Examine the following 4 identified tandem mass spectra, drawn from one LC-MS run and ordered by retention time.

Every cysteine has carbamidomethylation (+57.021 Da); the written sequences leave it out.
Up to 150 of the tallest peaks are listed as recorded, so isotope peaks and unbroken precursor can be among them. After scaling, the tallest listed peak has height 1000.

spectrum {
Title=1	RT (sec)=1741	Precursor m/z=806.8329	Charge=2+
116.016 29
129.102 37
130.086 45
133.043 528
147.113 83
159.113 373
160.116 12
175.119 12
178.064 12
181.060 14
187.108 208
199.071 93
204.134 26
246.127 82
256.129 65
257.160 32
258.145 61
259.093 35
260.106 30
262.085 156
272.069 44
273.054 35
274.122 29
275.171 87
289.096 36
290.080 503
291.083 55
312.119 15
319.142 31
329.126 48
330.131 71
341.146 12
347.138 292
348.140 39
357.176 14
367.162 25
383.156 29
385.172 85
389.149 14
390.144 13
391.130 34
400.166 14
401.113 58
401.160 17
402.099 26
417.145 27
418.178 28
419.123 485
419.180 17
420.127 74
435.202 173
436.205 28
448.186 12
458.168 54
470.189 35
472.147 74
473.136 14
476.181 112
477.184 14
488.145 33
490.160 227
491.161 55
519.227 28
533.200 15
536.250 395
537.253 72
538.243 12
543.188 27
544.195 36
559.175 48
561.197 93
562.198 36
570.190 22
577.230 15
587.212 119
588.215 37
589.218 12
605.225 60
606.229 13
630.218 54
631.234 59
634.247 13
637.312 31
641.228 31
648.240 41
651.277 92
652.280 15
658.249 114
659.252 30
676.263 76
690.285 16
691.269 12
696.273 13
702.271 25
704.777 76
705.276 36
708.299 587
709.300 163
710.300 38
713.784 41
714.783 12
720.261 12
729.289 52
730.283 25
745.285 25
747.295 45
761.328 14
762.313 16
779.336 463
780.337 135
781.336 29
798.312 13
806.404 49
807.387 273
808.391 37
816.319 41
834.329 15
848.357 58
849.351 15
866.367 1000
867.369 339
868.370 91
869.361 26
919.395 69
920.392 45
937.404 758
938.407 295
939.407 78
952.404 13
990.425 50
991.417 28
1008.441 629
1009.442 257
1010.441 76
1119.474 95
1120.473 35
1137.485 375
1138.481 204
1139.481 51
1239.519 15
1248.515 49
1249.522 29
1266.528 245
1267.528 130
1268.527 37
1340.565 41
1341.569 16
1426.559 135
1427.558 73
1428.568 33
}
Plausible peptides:
1. SVCEEAASAGDTCQK (99%)
Elemental formula: C61H101N19O28S2
Theoretical neutral mass: 1611.6505 Da
Precursor mass error: +0.5 ppm
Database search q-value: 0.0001
Annotated peaks:
129.102,y1-H2O
130.086,y1-NH3
133.043,immonium C(cam)
147.113,y1
159.113,a2
160.116,a2 isotope
187.108,b2
257.160,y2-H2O
258.145,y2-NH3
259.093,int EE
260.106,int VC
262.085,int TC
272.069,int CE-H2O
275.171,y2
289.096,int CQ
290.080,int CE
291.083,int CE isotope
312.119,int EEA-H2O
319.142,a3
329.126,b3-H2O
330.131,int EEA
347.138,b3
348.140,b3 isotope
389.149,int VCE
390.144,int TCQ
401.113,int CEE-H2O
418.178,y3-NH3
419.123,int CEE
419.180,y3-NH3 isotope
420.127,int CEE isotope
435.202,y3
436.205,y3 isotope
448.186,a4
458.168,b4-H2O
476.181,b4
477.184,b4 isotope
490.160,int CEEA
491.161,int CEEA isotope
519.227,y4-NH3
536.250,y4
537.253,y4 isotope
577.230,a5
587.212,b5-H2O
588.215,b5-H2O isotope
589.218,b5-H2O 2nd isotope
605.225,b5
606.229,b5 isotope
634.247,y5-NH3
651.277,y5
652.280,y5 isotope
658.249,b6-H2O
659.252,b6-H2O isotope
676.263,b6
690.285,y6-H2O
691.269,y6-NH3
704.777,y13-H2O++
705.276,y13-H2O++ isotope
708.299,y6
709.300,y6 isotope
710.300,y6 2nd isotope
713.784,y13++
729.289,b7-H2O
747.295,b7
761.328,y7-H2O
762.313,y7-NH3
779.336,y7
780.337,y7 isotope
781.336,y7 2nd isotope
816.319,b8-H2O
834.329,b8
848.357,y8-H2O
866.367,y8
867.369,y8 isotope
868.370,y8 2nd isotope
919.395,y9-H2O
920.392,y9-H2O isotope
937.404,y9
938.407,y9 isotope
939.407,y9 2nd isotope
990.425,y10-H2O
991.417,y10-NH3
1008.441,y10
1009.442,y10 isotope
1010.441,y10 2nd isotope
1119.474,y11-H2O
1120.473,y11-H2O isotope
1137.485,y11
1138.481,y11 isotope
1139.481,y11 2nd isotope
1248.515,y12-H2O
1249.522,y12-H2O isotope
1266.528,y12
1267.528,y12 isotope
1268.527,y12 2nd isotope
1426.559,y13
1427.558,y13 isotope
1428.568,y13 2nd isotope

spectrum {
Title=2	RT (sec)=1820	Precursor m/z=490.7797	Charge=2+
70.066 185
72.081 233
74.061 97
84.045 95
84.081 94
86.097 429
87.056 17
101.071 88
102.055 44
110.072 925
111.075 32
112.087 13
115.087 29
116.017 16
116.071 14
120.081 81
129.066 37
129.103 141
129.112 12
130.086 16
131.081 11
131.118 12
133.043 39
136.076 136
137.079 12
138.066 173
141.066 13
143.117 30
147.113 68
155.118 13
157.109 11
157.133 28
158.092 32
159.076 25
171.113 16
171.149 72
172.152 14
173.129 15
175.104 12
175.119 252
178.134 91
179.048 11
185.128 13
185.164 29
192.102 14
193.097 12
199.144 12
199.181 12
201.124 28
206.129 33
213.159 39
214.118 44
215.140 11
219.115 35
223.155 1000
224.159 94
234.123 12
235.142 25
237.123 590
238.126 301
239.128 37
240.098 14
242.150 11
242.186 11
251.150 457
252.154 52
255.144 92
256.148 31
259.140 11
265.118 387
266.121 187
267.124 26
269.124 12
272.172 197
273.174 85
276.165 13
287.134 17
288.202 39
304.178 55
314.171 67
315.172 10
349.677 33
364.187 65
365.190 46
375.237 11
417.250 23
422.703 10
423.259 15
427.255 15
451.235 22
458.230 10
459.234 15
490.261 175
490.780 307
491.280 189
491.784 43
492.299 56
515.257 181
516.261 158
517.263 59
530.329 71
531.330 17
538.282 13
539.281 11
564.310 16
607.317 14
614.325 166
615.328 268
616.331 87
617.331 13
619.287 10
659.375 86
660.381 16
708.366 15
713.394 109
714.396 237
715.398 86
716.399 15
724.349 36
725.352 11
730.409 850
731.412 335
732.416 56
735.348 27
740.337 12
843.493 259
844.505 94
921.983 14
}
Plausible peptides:
1. HIAEIIER (99%)
Elemental formula: C43H73N13O13
Theoretical neutral mass: 979.5451 Da
Precursor mass error: -0.2 ppm
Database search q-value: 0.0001
Annotated peaks:
84.045,immonium E-H2O
86.097,immonium L/I
102.055,immonium E
110.072,immonium H
111.075,immonium H isotope
112.087,immonium R-NH3
129.112,immonium R
157.109,y1-H2O
157.133,int IA-CO
158.092,y1-NH3
175.119,y1
185.128,int IA
223.155,a2
224.159,a2 isotope
251.150,b2
252.154,b2 isotope
287.134,y2-NH3
304.178,b3-H2O
314.171,int IAE
315.172,int IAE isotope
417.250,y3
427.255,int IAEI
451.235,b4
490.780,p++
491.280,p++ isotope
491.784,p++ 2nd isotope
530.329,y4
531.330,y4 isotope
564.310,b5
659.375,y5
660.381,y5 isotope
730.409,y6
731.412,y6 isotope
732.416,y6 2nd isotope
843.493,y7

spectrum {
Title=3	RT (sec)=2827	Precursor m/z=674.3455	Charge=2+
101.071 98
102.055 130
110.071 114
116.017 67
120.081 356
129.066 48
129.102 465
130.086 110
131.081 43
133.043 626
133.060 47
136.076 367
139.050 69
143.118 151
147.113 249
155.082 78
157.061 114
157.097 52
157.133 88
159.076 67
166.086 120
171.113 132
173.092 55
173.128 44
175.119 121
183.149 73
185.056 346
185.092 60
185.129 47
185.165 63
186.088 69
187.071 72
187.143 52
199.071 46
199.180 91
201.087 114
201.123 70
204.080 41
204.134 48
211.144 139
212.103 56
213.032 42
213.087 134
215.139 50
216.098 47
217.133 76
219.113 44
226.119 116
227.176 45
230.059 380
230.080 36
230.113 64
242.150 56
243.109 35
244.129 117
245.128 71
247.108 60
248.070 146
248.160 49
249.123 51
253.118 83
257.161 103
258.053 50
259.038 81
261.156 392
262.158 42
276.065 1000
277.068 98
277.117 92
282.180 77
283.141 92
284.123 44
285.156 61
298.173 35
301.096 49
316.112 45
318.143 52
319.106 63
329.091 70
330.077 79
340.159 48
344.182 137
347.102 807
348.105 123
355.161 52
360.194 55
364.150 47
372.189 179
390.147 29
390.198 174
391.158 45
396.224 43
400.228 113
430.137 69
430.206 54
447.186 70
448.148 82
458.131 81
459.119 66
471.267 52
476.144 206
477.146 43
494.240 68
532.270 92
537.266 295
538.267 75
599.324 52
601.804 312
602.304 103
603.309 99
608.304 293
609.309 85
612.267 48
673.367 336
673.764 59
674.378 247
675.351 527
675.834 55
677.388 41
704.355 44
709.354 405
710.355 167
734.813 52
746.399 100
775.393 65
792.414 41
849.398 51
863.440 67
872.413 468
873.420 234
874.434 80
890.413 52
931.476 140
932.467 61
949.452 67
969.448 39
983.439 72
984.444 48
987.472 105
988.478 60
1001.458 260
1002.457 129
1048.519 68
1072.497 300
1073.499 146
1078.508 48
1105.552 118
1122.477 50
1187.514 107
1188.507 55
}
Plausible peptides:
1. GIVM[+15.9949]GQFQAPQR (90%)
Elemental formula: C58H94N18O17S
Theoretical neutral mass: 1346.6765 Da
Precursor mass error: -0.0 ppm
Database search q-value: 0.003
Annotated peaks:
101.071,immonium Q
120.081,immonium F
143.118,a2
171.113,b2
175.119,y1
400.228,y3
471.267,y4
599.324,y5
746.399,y6
931.476,y8
1078.508,y9
Probable co-eluting peptide: CDAEYTAFENK, 2+, precursor 674.28. Ions: y1 147.113, y2 261.156, b2 276.065, b3 347.102, y3 390.198, b4 476.144, y4 537.266, y5 608.304, y6 709.354, y7 872.413, y8 1001.458, y9 1072.497, y10 1187.514

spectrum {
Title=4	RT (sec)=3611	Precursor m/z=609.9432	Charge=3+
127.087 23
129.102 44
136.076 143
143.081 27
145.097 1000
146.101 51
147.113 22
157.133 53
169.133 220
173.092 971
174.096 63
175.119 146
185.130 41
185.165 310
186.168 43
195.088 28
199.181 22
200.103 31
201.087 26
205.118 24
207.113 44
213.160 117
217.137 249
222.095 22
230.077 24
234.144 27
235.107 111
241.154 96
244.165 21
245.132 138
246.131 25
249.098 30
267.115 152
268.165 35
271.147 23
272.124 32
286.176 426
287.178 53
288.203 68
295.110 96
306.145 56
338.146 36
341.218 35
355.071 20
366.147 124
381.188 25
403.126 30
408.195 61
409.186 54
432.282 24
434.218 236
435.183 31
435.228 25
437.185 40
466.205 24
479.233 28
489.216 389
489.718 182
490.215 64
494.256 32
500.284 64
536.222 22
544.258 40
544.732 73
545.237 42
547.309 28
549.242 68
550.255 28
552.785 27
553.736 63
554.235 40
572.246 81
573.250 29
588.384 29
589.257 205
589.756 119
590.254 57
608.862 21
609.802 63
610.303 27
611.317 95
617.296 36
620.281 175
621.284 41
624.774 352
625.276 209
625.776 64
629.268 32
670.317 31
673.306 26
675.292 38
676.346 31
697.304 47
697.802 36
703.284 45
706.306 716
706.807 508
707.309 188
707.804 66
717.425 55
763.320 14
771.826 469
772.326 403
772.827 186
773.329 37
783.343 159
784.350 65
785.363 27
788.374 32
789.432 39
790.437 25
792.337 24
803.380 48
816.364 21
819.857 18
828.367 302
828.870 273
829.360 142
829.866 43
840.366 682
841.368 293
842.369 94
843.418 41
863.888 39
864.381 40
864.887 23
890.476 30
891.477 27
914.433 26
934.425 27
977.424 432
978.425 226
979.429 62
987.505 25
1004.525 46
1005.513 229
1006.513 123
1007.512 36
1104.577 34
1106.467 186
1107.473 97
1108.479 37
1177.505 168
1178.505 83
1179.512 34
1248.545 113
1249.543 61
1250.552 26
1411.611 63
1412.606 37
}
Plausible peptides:
1. TALMYAAEHGYADCVR (99%)
Elemental formula: C78H118N22O25S2
Theoretical neutral mass: 1826.8080 Da
Precursor mass error: -0.1 ppm
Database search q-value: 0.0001
Annotated peaks:
136.076,immonium Y
143.081,int AA
145.097,a2
146.101,a2 isotope
157.133,int AL-CO
173.092,b2
174.096,b2 isotope
175.119,y1
185.130,int AL
195.088,int HG
201.087,int AE
207.113,int YA-CO
217.137,int LM-CO
235.107,int YA
245.132,int LM
267.115,int MY-CO
268.165,b3-H2O
272.124,int AAE
286.176,b3
287.178,b3 isotope
295.110,int MY
306.145,int YAA
338.146,int AEH
366.147,int MYA
408.195,int LMY
409.186,int AAEH
434.218,y3
437.185,int MYAA
479.233,int ALMY
489.216,y8++
489.718,y8++ isotope
490.215,y8++ 2nd isotope
544.732,y9-H2O++
545.237,y9-H2O++ isotope
549.242,y4
553.736,y9++
554.235,y9++ isotope
589.257,y10++
589.756,y10++ isotope
590.254,y10++ 2nd isotope
620.281,y5
621.284,y5 isotope
624.774,y11++
625.276,y11++ isotope
625.776,y11++ 2nd isotope
697.304,y12-H2O++
697.802,y12-H2O++ isotope
706.306,y12++
706.807,y12++ isotope
707.309,y12++ 2nd isotope
707.804,y12++ 3rd isotope
763.320,y13-NH3++
771.826,y13++
772.326,y13++ isotope
772.827,y13++ 2nd isotope
773.329,y13++ 3rd isotope
783.343,y6
784.350,y6 isotope
819.857,y14-NH3++
828.367,y14++
828.870,y14++ isotope
840.366,y7
841.368,y7 isotope
842.369,y7 2nd isotope
863.888,y15++
977.424,y8
978.425,y8 isotope
979.429,y8 2nd isotope
1106.467,y9
1107.473,y9 isotope
1108.479,y9 2nd isotope
1177.505,y10
1178.505,y10 isotope
1179.512,y10 2nd isotope
1248.545,y11
1249.543,y11 isotope
1250.552,y11 2nd isotope
1411.611,y12
1412.606,y12 isotope

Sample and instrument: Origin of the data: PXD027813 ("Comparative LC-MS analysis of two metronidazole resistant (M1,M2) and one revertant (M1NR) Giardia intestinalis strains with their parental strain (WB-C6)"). organism=Giardia lamblia ATCC 50803. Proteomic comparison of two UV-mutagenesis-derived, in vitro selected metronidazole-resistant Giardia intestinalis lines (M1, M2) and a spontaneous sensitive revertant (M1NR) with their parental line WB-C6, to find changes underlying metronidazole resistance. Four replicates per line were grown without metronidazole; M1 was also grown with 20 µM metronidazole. Experimental condition: material: trophozoite cells; medium: TYI-S-33; strain: WB-C6; genotype: parental, metronidazole sensitive. Enzyme used for proteolysis: trypsin. Fragment spectra were generated by HCD and measured on Q Exactive Plus.